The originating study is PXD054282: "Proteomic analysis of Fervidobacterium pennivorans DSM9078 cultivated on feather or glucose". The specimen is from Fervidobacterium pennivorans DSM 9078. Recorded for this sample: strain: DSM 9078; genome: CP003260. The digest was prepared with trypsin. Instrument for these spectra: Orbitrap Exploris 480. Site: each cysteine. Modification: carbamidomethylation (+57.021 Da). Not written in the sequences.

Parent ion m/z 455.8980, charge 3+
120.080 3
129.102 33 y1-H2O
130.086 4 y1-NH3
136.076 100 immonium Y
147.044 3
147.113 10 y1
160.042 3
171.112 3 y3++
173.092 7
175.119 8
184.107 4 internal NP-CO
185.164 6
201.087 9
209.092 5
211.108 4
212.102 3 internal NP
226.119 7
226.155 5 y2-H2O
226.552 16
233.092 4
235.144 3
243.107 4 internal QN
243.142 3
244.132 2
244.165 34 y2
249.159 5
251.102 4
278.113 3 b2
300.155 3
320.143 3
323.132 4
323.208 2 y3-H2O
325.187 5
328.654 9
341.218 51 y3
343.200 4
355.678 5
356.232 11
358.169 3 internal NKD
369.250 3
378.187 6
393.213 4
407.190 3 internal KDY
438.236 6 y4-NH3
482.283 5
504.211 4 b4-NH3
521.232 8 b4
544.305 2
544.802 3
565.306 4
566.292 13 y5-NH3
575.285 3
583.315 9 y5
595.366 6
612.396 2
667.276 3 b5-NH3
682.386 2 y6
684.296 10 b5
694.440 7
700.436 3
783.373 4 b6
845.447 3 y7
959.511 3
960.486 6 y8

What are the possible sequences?
YNKDYVQNPPK, 99%

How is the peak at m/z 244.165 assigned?
The peak at m/z 244.165 comes from y2, that is, the last 2 residues (PK), charge 1+.

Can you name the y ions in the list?
y1, y2, y3, y5, y6, y7 and y8.

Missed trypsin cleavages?
missed=1; after K3.

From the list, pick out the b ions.
b2, b4, b5 and b6.